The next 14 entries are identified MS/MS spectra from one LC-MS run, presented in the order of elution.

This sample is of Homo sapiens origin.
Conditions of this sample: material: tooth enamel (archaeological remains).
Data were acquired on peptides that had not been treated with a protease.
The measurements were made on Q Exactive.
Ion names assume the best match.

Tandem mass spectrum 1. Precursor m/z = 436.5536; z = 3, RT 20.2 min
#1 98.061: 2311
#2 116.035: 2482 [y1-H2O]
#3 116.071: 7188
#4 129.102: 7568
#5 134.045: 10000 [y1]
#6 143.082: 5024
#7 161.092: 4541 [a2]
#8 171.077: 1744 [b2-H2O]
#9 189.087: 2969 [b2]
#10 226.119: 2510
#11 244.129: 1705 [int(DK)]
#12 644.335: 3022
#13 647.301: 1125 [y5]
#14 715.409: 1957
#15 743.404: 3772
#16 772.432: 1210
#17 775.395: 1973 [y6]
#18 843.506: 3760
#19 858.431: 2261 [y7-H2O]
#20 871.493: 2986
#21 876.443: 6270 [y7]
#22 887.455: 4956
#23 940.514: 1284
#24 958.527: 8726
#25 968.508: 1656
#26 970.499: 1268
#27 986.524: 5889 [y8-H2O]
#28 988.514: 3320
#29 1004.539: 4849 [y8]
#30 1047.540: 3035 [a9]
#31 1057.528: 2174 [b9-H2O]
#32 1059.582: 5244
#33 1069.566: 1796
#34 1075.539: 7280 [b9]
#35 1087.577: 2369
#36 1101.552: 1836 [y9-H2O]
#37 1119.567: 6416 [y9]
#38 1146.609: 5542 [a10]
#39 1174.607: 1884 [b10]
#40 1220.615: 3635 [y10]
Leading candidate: STDKTKREEVD, probability 99%
Chemical formula: C52H90N16O23
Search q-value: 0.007
Observed mass: 1306.639 Da

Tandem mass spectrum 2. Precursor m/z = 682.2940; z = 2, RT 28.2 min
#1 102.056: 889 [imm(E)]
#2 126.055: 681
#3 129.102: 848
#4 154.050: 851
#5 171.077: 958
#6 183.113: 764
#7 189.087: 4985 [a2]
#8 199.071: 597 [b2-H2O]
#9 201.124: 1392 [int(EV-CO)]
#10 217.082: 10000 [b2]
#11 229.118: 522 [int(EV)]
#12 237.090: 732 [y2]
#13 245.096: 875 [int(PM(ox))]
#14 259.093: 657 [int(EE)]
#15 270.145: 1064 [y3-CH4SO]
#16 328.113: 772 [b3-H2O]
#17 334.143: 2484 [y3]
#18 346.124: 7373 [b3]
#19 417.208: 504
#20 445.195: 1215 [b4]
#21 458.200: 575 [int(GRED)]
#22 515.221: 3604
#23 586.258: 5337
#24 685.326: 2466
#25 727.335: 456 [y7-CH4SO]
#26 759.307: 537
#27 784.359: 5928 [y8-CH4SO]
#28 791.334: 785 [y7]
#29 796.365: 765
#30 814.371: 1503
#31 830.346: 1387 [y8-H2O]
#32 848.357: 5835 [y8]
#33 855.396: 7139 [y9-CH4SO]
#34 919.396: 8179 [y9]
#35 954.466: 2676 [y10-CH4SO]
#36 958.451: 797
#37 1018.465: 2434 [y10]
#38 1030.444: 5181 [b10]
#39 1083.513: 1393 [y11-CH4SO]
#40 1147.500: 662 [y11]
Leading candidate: SEEVAGGREDPM(ox)A, probability 99%
Chemical formula: C53H86N16O24S
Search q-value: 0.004
Observed mass: 1362.573 Da

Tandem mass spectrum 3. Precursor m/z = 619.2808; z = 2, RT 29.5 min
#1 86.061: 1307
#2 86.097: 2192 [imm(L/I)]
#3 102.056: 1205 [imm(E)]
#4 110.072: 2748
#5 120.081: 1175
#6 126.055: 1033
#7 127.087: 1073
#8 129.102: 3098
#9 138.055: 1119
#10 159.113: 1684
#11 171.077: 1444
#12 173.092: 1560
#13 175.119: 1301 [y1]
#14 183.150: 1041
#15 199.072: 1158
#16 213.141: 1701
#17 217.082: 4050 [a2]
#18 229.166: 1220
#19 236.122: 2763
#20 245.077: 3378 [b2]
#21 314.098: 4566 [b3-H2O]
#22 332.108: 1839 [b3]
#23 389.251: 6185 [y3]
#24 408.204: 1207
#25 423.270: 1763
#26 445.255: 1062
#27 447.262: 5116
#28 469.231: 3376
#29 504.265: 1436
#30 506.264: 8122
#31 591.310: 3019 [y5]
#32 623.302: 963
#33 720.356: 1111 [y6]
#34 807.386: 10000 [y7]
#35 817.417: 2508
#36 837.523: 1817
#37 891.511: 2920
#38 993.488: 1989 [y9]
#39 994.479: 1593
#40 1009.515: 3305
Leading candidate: DESVSESDTIR, probability 99%
Chemical formula: C48H80N14O24
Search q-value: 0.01
Observed mass: 1236.547 Da

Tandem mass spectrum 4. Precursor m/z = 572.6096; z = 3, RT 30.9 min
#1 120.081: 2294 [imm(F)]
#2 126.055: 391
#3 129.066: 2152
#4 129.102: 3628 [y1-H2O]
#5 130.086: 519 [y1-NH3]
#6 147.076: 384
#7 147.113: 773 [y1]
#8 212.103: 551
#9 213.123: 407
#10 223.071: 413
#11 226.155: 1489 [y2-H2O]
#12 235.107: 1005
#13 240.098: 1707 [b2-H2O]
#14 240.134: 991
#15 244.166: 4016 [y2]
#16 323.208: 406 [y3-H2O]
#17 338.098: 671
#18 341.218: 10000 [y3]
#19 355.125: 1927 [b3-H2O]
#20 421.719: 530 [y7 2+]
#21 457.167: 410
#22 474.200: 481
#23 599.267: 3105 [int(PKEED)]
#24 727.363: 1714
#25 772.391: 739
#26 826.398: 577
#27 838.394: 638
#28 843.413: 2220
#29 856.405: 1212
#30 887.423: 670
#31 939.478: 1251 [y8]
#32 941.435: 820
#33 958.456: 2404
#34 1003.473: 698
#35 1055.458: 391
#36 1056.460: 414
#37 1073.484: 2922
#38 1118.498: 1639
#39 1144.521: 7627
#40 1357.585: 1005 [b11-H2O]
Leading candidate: EQDFEKPKEEDPPK, probability 90%
Chemical formula: C75H114N18O28
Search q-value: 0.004
Observed mass: 1714.807 Da

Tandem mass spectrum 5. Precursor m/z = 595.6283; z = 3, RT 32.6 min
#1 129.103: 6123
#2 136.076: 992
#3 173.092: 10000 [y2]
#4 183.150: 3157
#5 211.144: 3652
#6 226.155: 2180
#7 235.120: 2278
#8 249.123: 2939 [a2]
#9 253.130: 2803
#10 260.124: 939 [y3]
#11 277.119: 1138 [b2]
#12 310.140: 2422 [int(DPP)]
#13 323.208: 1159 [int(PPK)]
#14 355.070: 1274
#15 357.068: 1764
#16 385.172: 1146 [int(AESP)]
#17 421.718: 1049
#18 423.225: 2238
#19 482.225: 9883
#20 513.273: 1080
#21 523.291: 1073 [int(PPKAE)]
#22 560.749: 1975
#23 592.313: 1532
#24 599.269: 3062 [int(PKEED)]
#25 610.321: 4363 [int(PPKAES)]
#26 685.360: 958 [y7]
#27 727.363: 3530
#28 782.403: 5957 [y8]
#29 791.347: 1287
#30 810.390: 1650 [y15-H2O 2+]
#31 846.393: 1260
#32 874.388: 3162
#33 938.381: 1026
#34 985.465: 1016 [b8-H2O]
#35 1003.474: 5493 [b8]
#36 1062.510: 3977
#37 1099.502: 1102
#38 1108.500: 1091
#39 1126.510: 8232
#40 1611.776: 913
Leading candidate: FEKPKEEDPPKAESPG, probability 90%
Chemical formula: C79H121N19O28
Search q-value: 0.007
Observed mass: 1783.863 Da

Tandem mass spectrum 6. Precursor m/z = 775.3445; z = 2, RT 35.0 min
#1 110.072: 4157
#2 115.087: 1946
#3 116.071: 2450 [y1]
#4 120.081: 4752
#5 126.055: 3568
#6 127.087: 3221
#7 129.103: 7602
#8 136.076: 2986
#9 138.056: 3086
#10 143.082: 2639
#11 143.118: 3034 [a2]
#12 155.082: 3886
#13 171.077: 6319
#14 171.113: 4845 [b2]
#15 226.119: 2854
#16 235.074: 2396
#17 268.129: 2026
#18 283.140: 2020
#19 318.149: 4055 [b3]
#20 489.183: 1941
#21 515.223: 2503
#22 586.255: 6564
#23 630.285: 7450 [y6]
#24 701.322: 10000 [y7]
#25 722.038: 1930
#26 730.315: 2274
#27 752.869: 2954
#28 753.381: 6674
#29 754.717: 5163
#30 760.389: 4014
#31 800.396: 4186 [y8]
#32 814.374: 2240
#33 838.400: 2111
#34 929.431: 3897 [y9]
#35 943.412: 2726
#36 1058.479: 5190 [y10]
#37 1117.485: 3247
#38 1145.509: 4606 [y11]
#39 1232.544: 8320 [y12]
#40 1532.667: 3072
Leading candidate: GIM(ox)SSEEVAGGREDP, probability 99%
Chemical formula: C61H100N18O27S
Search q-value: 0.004
Observed mass: 1548.674 Da

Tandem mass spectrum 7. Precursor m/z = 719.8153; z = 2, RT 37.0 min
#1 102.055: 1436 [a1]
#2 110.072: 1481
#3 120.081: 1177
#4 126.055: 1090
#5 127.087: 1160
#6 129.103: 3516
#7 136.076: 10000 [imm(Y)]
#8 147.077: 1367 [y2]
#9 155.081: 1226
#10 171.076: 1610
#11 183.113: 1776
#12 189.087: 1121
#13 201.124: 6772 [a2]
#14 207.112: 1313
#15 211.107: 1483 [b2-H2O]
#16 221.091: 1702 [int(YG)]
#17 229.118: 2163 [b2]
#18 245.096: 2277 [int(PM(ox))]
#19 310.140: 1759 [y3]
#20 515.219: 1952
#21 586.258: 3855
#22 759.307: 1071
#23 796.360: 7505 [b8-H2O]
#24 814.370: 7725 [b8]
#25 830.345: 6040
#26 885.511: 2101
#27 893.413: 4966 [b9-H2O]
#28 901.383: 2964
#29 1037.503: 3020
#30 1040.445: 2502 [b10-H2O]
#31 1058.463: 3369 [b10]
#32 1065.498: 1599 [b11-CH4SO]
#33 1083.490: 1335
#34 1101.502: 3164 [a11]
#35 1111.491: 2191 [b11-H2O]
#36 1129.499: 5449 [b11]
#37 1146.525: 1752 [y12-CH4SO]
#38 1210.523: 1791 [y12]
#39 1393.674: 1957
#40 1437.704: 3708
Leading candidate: EVAGGREDPM(ox)AYGA, probability 90%
Chemical formula: C59H91N17O23S
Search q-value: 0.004
Observed mass: 1437.616 Da

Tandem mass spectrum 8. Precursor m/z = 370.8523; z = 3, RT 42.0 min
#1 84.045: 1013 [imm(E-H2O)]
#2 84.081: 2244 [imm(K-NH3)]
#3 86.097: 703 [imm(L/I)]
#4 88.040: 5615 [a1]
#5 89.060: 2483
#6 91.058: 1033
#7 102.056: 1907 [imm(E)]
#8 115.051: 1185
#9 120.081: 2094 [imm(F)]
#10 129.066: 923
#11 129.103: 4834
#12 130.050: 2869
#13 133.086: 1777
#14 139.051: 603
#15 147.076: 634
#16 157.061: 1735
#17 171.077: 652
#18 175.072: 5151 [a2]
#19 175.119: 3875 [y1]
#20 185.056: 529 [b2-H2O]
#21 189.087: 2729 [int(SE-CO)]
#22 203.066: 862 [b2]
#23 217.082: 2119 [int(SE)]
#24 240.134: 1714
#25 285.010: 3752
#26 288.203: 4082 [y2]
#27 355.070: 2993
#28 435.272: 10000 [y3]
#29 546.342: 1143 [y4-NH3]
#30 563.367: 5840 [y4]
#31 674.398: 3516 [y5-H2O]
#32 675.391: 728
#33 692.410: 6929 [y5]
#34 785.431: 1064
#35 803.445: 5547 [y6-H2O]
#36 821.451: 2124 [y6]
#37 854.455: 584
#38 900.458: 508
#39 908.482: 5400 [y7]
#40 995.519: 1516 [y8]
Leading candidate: DSSEEKFLR, probability 99%
Chemical formula: C47H75N13O18
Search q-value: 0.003
Observed mass: 1109.535 Da

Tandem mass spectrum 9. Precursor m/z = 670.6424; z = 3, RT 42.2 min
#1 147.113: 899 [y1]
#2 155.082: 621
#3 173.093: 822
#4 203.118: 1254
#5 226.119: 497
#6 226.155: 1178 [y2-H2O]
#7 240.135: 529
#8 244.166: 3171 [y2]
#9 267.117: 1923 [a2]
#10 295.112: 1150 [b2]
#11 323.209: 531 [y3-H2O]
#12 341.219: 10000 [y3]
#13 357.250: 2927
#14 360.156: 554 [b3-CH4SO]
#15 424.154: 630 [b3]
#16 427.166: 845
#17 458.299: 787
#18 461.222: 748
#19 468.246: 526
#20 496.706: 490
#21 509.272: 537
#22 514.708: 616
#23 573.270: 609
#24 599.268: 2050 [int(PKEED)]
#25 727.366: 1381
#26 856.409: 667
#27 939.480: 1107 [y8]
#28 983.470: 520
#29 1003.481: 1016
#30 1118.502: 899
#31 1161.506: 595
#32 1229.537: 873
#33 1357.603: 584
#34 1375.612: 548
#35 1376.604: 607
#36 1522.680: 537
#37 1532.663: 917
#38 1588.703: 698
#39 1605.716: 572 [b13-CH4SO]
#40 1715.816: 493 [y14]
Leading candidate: M(ox)FEQDFEKPKEEDPPK, probability 90%
Chemical formula: C89H132N20O31S
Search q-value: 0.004
Observed mass: 2008.905 Da

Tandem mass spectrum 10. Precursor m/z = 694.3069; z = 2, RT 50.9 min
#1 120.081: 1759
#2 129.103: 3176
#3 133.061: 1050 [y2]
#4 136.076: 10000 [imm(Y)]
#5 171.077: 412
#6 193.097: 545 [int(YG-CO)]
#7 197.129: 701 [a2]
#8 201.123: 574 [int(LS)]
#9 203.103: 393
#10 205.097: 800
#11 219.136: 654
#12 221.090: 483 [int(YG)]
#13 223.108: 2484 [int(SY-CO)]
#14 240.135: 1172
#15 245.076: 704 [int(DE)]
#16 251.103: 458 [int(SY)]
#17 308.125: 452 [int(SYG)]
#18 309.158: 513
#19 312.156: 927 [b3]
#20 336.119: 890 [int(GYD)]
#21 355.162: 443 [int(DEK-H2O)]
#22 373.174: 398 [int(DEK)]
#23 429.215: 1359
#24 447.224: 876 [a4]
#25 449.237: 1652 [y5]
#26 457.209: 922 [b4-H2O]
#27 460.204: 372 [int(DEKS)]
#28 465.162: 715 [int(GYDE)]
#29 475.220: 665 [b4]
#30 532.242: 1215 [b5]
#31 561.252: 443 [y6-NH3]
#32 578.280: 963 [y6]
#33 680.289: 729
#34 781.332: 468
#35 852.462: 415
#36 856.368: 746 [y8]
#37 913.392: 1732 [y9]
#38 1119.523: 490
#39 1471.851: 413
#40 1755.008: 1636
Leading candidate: (pyro)-QLSYGYDEKSTGG, probability 95%
Chemical formula: C60H86N14O24
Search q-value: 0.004
Observed mass: 1386.599 Da

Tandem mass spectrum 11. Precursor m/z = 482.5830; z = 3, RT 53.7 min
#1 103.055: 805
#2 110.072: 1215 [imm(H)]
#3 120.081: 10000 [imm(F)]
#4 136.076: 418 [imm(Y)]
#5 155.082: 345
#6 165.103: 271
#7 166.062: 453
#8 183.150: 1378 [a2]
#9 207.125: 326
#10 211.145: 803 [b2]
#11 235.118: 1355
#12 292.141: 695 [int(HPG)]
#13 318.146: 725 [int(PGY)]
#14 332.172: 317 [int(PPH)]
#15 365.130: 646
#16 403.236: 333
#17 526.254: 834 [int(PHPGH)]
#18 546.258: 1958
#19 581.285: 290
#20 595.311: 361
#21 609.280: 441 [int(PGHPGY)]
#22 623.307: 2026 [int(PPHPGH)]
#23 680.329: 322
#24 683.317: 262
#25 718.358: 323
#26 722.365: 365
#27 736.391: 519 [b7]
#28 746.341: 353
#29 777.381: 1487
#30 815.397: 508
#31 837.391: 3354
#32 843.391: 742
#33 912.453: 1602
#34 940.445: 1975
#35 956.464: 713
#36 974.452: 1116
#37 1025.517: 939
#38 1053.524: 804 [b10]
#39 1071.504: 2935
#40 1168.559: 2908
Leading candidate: LPPHPGHPGYINF, probability 85%
Chemical formula: C70H96N18O16
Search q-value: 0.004
Observed mass: 1444.727 Da

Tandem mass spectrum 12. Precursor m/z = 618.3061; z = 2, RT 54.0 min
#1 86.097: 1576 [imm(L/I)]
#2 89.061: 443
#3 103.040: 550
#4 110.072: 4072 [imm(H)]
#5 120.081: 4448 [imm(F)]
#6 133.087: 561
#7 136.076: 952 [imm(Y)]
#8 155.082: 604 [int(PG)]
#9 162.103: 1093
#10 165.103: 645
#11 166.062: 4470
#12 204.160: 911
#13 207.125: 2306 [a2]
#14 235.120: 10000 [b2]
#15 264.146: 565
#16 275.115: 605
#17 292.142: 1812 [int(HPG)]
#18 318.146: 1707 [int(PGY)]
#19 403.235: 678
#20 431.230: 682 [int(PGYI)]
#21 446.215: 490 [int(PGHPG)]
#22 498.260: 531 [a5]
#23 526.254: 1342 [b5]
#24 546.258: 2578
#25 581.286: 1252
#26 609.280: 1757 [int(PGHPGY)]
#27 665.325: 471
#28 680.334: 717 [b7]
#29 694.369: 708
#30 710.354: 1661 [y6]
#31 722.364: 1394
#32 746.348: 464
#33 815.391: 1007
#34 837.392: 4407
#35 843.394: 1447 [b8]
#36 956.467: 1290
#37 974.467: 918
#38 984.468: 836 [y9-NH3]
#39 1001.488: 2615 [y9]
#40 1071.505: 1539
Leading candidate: PHPGHPGYINF, probability 90%
Chemical formula: C59H78N16O14
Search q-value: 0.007
Observed mass: 1234.598 Da

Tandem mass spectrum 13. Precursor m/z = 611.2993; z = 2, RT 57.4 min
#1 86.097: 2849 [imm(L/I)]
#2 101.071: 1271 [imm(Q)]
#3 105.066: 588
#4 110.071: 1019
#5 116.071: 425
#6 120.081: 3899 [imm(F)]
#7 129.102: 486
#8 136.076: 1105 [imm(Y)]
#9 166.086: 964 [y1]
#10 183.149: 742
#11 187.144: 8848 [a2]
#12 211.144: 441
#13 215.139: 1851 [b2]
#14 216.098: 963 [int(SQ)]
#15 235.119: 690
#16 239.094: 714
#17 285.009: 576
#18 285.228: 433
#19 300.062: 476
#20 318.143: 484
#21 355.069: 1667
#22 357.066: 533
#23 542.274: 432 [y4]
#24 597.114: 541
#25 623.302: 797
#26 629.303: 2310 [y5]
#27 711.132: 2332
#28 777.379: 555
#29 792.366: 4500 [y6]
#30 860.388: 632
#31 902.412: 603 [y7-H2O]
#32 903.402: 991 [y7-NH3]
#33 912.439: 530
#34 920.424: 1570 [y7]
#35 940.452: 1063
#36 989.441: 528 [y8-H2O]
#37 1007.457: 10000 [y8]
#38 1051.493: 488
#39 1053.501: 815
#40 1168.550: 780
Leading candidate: TLSQYSRYGF, probability 99%
Chemical formula: C56H80N14O17
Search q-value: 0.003
Observed mass: 1220.584 Da

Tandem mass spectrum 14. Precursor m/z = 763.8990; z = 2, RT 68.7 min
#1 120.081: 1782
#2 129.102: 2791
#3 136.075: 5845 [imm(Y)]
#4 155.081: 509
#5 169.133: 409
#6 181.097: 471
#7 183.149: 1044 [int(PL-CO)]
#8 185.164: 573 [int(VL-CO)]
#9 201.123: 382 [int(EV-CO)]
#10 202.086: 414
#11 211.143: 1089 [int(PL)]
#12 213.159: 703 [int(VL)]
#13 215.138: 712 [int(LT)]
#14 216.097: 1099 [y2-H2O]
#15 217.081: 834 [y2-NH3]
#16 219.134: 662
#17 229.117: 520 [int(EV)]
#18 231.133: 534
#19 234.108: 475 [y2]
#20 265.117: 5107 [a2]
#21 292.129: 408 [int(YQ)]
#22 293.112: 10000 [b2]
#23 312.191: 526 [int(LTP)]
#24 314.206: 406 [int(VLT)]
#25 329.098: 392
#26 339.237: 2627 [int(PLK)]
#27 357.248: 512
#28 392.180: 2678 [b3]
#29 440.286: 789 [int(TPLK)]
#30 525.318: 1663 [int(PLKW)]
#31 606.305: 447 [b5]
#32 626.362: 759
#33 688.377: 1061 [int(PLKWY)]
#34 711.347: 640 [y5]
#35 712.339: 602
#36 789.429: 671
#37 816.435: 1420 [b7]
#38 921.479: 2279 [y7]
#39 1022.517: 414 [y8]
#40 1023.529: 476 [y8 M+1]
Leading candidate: YEVLTPLKWYQS, probability 99%
Chemical formula: C74H107N15O20
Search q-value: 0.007
Observed mass: 1525.783 Da